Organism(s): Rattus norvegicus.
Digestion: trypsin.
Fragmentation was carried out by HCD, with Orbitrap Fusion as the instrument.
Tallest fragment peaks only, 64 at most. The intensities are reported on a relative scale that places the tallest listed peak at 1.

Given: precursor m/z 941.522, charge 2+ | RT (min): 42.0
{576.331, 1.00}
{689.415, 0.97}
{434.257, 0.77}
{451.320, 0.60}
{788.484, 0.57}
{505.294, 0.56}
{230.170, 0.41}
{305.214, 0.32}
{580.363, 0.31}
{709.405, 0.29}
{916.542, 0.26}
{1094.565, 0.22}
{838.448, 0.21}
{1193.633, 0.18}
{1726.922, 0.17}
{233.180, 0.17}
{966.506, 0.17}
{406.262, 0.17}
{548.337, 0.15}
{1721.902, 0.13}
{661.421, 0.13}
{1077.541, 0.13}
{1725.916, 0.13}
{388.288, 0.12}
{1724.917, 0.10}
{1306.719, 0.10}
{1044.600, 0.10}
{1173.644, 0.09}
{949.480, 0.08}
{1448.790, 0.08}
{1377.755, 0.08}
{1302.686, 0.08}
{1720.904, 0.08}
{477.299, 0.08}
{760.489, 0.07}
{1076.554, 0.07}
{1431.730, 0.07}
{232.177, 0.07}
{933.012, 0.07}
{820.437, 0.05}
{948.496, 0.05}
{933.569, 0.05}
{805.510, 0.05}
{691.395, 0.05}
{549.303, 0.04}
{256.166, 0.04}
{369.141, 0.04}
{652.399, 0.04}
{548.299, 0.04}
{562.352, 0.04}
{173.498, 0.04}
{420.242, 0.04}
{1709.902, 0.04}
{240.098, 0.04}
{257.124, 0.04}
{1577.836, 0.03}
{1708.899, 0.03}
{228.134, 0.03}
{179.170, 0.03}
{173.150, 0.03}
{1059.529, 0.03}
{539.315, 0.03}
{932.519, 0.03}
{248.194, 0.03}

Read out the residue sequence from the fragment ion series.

Precursor m/z 941.522 at 2+ works out to 1881.029 Da neutral mass.

The y series is read from the C-terminus and starts from water plus a proton (19.018):
y1 451.320: +432.302 = K(+304.21)
y2 580.363: +129.043 = E
y3 709.405: +129.042 = E
y4 838.448: +129.043 = E
y5 966.506: +128.058 = Q
y6 1094.565: +128.059 = Q
y7 1193.633: +99.068 = V
y8 1306.719: +113.086 = L/I
y9 1377.755: +71.036 = A
y10 1448.790: +71.035 = A
Going from the last y ion to the whole peptide (MH+): 433.25 = E with the terminal +304.21

Stepping through the b ions from the N-terminus, beginning from a proton (1.007):
b1 434.257: +433.250 = E with the terminal +304.21
b2 505.294: +71.037 = A
b3 576.331: +71.037 = A
b4 689.415: +113.084 = L/I
b5 788.484: +99.069 = V
b6 916.542: +128.058 = Q
b7 1044.600: +128.058 = Q
b8 1173.644: +129.044 = E
b9 1302.686: +129.042 = E
b10 1431.730: +129.044 = E
Subtracting water and the last b ion from MH+: 432.30 = K(+304.21)

The match is [+304.2071]-EAALVQQEEEK[+304.2071] (calculated mass 1881.034 Da). Caveat: nothing in these steps tells L from I.

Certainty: confident, 99%
Fragment annotation: y1 = 451.320; y2 = 580.363; y3 = 709.405; y4 = 838.448; y5 = 966.506; y6 = 1094.565; y7 = 1193.633; y8 = 1306.719; y9 = 1377.755; y10 = 1448.790; b1 = 434.257; b2 = 505.294; b3 = 576.331; b4 = 689.415; b5 = 788.484; b6 = 916.542; b7 = 1044.600; b8 = 1173.644; b9 = 1302.686; b10 = 1431.730; y2-H2O = 562.352; y3-H2O = 691.395; y4-H2O = 820.437; y5-H2O = 948.496; y5-NH3 = 949.480; y6-H2O = 1076.554; y6-NH3 = 1077.541; a1 = 406.262; a2 = 477.299; a3 = 548.337; a4 = 661.421; a5 = 760.489; precursor-H2O 2+ = 932.519; precursor-NH3 2+ = 933.012; int(VQ) = 228.134; int(AAL) = 256.166; int(QQ) = 257.124; cleaved tag = 305.214